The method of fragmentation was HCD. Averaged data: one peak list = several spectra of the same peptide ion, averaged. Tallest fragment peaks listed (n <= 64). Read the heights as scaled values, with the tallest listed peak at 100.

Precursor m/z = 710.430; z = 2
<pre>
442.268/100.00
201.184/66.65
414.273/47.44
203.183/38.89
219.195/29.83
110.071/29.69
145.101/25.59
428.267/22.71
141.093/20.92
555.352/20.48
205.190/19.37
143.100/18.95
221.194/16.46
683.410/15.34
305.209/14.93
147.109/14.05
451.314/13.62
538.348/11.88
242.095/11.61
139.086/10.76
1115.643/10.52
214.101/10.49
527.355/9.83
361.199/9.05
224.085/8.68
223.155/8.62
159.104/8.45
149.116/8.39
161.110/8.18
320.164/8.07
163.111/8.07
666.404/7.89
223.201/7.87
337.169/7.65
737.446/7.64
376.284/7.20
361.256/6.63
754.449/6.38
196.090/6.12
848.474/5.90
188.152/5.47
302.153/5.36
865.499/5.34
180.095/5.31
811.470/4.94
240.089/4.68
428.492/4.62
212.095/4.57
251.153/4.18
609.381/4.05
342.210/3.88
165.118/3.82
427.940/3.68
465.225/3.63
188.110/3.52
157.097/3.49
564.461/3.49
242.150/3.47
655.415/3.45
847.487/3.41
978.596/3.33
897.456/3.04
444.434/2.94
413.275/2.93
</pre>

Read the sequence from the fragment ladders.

The neutral mass of the precursor (m/z 710.430, 2+) is 1418.845 Da.

y ladder from the C-terminus, baseline water + proton = 19.018:
y1 451.314: +432.296 = K(+304.21)
y2 538.348: +87.034 = S
y3 609.381: +71.033 = A
y4 666.404: +57.023 = G
y5 737.446: +71.042 = A
y6 865.499: +128.053 = Q
y7 978.596: +113.097 = L/I
Interval from the last y ion to the full peptide (MH+): 441.26 = H with the terminal +304.21

Starting from a proton (1.007), the b series reads from the N-terminus:
b1 442.268: +441.261 = H with the terminal +304.21
b2 555.352: +113.084 = L/I
b3 683.410: +128.058 = Q
b4 754.449: +71.039 = A
b5 811.470: +57.021 = G
The whole peptide (MH+ - H2O) lies 590.37 above the last b ion, matching residues left unassigned

The match is the peptide (+304.21)-HIQAGASK(+304.21). Its calculated mass is 1418.846 Da. Note that the steps do not separate L from I.

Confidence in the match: very strong
Peak labels: H immonium (110.071) | whole tag (305.209) | a1+ (414.273) | b1+ (442.268) | y1+ (451.314) | a2+ (527.355) | y2+ (538.348) | b2+ (555.352) | y3+ (609.381) | a3+ (655.415) | y4+ (666.404) | b3+ (683.410) | y5+ (737.446) | b4+ (754.449) | b5+ (811.470) | y6-H2O+ (847.487) | y6-NH3+ (848.474) | y6+ (865.499) | y7+ (978.596)